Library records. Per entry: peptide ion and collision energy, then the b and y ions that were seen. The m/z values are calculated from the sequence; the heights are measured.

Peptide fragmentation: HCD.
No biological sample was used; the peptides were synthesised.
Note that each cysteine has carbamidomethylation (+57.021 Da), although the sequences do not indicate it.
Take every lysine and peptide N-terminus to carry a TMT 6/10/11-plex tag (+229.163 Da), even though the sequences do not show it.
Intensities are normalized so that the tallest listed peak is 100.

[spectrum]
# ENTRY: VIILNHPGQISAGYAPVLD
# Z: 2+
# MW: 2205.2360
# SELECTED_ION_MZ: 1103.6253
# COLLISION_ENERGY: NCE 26
247.13=3% (y2)
329.24=4% (b1)
442.32=4% (b2)
443.25=33% (y4)
514.29=8% (y5)
555.41=4% (b3)
601.37=4% (b9²⁺)
657.91=7% (b10²⁺)
668.49=4% (b4)
701.42=4% (b11²⁺)
734.37=1% (y7)
736.94=7% (b12²⁺)
765.45=10% (b13²⁺)
782.53=5% (b5)
805.41=1% (y8)
846.99=34% (b14²⁺)
882.50=100% (b15²⁺)
892.44=2% (y9)
919.59=19% (b6)
931.03=6% (b16²⁺)
980.56=33% (b17²⁺)
1037.11=24% (b18²⁺)
1073.67=1% (b8)
1201.73=2% (b9)
1287.66=6% (y13)
1314.81=4% (b10)
1401.84=1% (b11)
1472.88=2% (b12)
1529.90=1% (b13)
1692.96=3% (b14)
1764.00=6% (b15)

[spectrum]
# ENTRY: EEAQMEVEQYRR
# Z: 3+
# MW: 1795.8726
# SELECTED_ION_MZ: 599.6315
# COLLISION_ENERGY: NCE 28
175.12=55% (y1)
247.65=2% (y3²⁺)
311.67=68% (y4²⁺)
331.22=6% (y2)
359.21=9% (b1)
376.20=11% (y5²⁺)
425.73=100% (y6²⁺)
488.26=20% (b2)
490.25=4% (y7²⁺)
494.28=4% (y3)
555.77=6% (y8²⁺)
559.29=22% (b3)
622.34=6% (y4)
655.32=27% (y10²⁺)
687.35=47% (b4)
719.84=11% (y11²⁺)
751.38=5% (y5)
811.89=49% (b11²⁺)
818.39=15% (b5)
850.45=3% (y6)
947.43=31% (b6)
1046.50=4% (b7)

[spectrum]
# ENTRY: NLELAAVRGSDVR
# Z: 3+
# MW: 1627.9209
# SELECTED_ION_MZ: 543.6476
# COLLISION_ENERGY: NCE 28
175.12=3% (y1)
274.19=72% (y2)
522.30=2% (y10²⁺)
548.84=1% (b8²⁺)
586.34=2% (b3)
678.38=100% (b11²⁺)
727.91=2% (b12²⁺)

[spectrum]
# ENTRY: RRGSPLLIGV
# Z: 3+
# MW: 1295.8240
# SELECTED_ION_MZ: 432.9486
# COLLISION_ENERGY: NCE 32
118.09=10% (y1)
175.11=22% (y2)
288.19=2% (y3)
392.24=1% (b5²⁺)
448.79=47% (b6²⁺)
505.33=100% (b7²⁺)
561.87=19% (b8²⁺)
590.38=17% (b9²⁺)
896.56=1% (b6)
1009.65=2% (b7)

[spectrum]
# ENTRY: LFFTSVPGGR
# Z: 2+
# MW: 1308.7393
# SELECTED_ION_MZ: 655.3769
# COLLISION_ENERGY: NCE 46
175.12=62% (y1)
232.14=10% (y2)
289.16=5% (y3)
343.25=100% (b1)
386.21=88% (y4)
485.28=15% (y5)
490.32=79% (b2)
572.32=18% (y6)
637.39=42% (b3)
673.36=14% (y7)
738.44=36% (b4)
820.43=14% (y8)
825.47=19% (b5)
967.50=19% (y9)

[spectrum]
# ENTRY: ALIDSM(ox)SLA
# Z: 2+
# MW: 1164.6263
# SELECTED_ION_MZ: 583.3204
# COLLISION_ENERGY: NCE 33
203.14=26% (y2)
290.17=3% (y3)
301.21=5% (b1)
414.29=26% (b2)
437.21=1% (y4)
527.38=51% (b3)
642.40=100% (b4)
729.43=77% (b5)
876.47=31% (b6)
963.50=68% (b7)

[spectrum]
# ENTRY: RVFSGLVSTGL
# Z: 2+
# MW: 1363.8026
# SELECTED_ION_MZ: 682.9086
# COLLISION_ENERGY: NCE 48
132.10=48% (y1)
189.12=60% (y2)
290.17=7% (y3)
386.27=39% (b1)
388.73=100% (b5²⁺)
445.28=52% (b6²⁺)
485.34=5% (b2)
494.81=14% (b7²⁺)
538.33=4% (b8²⁺)
632.41=4% (b3)
719.44=9% (b4)
776.46=66% (b5)
889.55=34% (b6)
988.61=2% (b7)

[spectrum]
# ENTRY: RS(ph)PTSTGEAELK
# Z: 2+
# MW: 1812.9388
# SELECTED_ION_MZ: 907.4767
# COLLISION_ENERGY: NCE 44
376.28=100% (y1)
386.27=66% (b1)
489.36=52% (y2)
618.40=18% (y3)
689.44=22% (y4)
818.48=4% (y5)
875.50=12% (y6)
976.55=4% (y7)
1063.58=9% (y8)
1261.68=11% (y10)

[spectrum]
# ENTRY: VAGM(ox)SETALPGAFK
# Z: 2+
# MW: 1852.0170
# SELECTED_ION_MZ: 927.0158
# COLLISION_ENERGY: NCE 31
329.24=26% (b1)
376.28=21% (y1)
400.28=16% (b2)
457.30=8% (b3)
523.34=15% (y2)
594.38=4% (y3)
604.33=5% (b4)
651.40=4% (y4)
691.36=2% (b5)
748.46=100% (y5)
820.41=5% (b6)
861.54=14% (y6)
921.45=5% (b7)
932.58=10% (y7)
992.49=10% (b8)
1033.62=8% (y8)
1105.58=18% (b9)
1162.67=4% (y9)
1249.70=4% (y10)
1330.69=1% (b12)
1524.79=1% (y13)

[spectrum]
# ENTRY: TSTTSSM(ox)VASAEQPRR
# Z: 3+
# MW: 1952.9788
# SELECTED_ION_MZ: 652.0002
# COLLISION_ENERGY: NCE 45
175.12=100% (y1)
214.64=10% (y3²⁺)
278.67=28% (y4²⁺)
331.22=20% (b1)
378.71=22% (y6²⁺)
418.25=28% (b2)
422.23=10% (y7²⁺)
428.27=14% (y3)
457.74=11% (y8²⁺)
507.28=11% (y9²⁺)
519.30=49% (b3)
556.33=11% (y4)
620.35=53% (b4)
685.37=6% (y5)
707.38=52% (b5)
756.41=8% (y6)
794.41=77% (b6)
843.44=19% (y7)
914.48=23% (y8)
1013.55=5% (y9)

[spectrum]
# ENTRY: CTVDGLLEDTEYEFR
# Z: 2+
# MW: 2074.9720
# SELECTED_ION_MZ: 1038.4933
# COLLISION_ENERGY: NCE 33
175.12=31% (y1)
322.19=42% (y2)
390.20=33% (b1)
451.23=4% (y3)
491.25=21% (b2)
590.32=19% (b3)
614.29=18% (y4)
705.34=100% (b4)
762.37=12% (b5)
844.38=60% (y6)
875.45=26% (b6)
959.41=10% (y7)
988.53=16% (b7)
1088.45=10% (y8)
1117.58=10% (b8)
1201.54=9% (y9)
1232.60=24% (b9)
1333.65=3% (b10)
1371.64=48% (y11)
1462.69=4% (b11)
1486.67=7% (y12)
1585.74=3% (y13)
1686.79=6% (y14)
1754.80=4% (b13)

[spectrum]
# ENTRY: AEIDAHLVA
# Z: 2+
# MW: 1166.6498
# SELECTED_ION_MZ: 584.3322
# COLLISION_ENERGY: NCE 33
189.12=1% (y2)
430.25=2% (b2)
433.73=100% (b6²⁺)
434.23=46% (y8²⁺)
439.27=1% (y4)
490.27=35% (b7²⁺)
510.30=1% (y5)
539.81=8% (b8²⁺)
658.36=17% (b4)
729.40=44% (b5)
866.46=5% (b6)
867.46=2% (y8)